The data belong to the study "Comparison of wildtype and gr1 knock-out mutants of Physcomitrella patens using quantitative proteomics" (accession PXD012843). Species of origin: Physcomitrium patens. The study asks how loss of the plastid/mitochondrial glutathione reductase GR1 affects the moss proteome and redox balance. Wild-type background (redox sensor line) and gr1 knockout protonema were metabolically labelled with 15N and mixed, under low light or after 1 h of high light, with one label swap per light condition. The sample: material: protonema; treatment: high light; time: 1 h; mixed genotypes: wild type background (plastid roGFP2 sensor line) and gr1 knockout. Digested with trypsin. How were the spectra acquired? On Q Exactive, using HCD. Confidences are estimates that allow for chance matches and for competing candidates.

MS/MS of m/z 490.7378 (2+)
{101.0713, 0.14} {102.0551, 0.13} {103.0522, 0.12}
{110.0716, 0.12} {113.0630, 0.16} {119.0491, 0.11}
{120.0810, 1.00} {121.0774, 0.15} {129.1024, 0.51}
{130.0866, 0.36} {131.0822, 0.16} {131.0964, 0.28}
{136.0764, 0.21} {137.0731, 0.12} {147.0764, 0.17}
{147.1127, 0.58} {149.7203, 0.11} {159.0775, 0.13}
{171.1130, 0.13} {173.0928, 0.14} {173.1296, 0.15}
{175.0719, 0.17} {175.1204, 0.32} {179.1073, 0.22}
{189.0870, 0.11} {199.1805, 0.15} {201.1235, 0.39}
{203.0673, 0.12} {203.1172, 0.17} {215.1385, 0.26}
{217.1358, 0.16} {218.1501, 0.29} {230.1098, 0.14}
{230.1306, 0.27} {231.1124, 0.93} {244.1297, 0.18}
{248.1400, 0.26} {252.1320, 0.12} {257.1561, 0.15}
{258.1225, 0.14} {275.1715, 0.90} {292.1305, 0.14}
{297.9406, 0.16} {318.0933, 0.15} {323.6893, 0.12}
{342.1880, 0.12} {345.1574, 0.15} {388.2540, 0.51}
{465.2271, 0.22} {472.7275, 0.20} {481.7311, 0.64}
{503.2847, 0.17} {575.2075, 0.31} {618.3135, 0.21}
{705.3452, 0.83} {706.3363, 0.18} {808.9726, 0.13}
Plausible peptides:
* QFSDDIGAK, 99%
Mods: none
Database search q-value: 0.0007
Observed mass: 979.461 Da
Matched peaks: {"a1": 101.0713, "imm(F)": 120.0810, "y1-H2O": 129.1024, "y1-NH3": 130.0866, "y1": 147.1127, "internal IG": 171.1130, "internal SD-CO": 175.0719, "y2-NH3": 201.1235, "internal SD": 203.0673, "y2": 218.1501, "a2": 248.1400, "b2-H2O": 258.1225, "y3": 275.1715, "internal SDD": 318.0933, "b3-H2O": 345.1574, "y4": 388.2540, "parent-H2O++": 481.7311, "y5": 503.2847, "b5-H2O": 575.2075, "y6": 618.3135, "y7": 705.3452}